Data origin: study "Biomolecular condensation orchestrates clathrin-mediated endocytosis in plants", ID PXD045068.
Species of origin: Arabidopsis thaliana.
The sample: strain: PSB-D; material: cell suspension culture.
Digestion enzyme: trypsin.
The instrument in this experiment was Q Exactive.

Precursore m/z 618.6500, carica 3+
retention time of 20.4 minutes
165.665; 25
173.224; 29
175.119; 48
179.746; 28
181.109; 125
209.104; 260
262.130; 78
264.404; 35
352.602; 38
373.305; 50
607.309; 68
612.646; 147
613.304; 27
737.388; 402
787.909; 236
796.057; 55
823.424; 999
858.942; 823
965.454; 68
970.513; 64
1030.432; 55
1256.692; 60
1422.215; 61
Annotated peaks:
| m/z | ion |
|---|---|
| 175.12 | y1 +R |
| 970.51 | y8 |
| 737.39 | y12²⁺ |
| 787.91 | y13²⁺ +T |
| 823.42 | y14²⁺ +A |
| 858.94 | y15²⁺ +A |
| 209.10 | b2 +HA |
| 262.13 | b3-H2O |
| 181.11 | a2 |
| 612.65 | prec-H2O³⁺ |
Best candidate: HAATPYSRPTQNQVQR (fairly confident)
Chemical formula: C78H124N28O25; Calculated mass: 1852.9292 Da; Bonds covered: 6 of 15; Neutral mass: 1852.928 Da; Stretches of unproven order: P5-R8, P9-Q15